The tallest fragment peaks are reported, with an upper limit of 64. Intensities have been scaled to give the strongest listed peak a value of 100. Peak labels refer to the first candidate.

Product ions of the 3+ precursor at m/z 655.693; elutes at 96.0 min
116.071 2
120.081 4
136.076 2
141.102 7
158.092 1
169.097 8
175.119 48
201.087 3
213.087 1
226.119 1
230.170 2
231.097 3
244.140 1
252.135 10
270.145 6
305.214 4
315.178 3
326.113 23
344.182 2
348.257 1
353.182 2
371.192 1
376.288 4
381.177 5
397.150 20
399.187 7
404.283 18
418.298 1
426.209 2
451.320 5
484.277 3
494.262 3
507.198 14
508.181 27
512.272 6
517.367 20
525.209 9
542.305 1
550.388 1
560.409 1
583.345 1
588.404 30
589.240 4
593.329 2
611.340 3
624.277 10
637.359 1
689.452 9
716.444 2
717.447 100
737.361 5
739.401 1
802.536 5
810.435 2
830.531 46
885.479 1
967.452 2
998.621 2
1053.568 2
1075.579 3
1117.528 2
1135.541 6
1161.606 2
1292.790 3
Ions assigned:
| m/z | ion |
|---|---|
| 141.102 | internal PA-CO |
| 158.092 | y1-NH3 |
| 169.097 | internal PA |
| 175.119 | y1 |
| 201.087 | internal AE |
| 213.087 | internal TE-H2O |
| 231.097 | internal TE |
| 252.135 | internal PAT-H2O |
| 270.145 | internal PAT |
| 305.214 | cleaved tag |
| 326.113 | y2 |
| 344.182 | internal TEL |
| 376.288 | a1 |
| 397.150 | y3 |
| 399.187 | internal PATE |
| 404.283 | b1 |
| 507.198 | y4-H2O |
| 508.181 | y4-NH3 |
| 512.272 | internal PATEL |
| 517.367 | b2 |
| 525.209 | y4 |
| 560.409 | a3 |
| 588.404 | b3 |
| 611.340 | internal PATELV |
| 624.277 | y5 |
| 689.452 | a4 |
| 717.447 | b4 |
| 737.361 | y6 |
| 802.536 | a5 |
| 830.531 | b5 |
| 967.452 | y8 |
| 998.621 | b7 |
| 1117.528 | y10-H2O |
| 1135.541 | y10 |
Possible peptides:
- [+304.2071]-VLAELPATELVQAC[+47.9847]R (very likely)
Modifications: a TMTpro tag on the N-terminus and trioxidation on C14; Monoisotopic mass: 1964.0573 Da; Explained intensity: 88%; Bond coverage: 12 of 14; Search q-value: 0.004; Precursor neutral mass: 1964.057 Da

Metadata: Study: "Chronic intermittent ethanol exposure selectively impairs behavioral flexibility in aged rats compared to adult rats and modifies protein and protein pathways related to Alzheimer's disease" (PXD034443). The sample was sourced from Rattus norvegicus. Enzyme used for proteolysis: trypsin. Spectra were acquired on Q Exactive HF.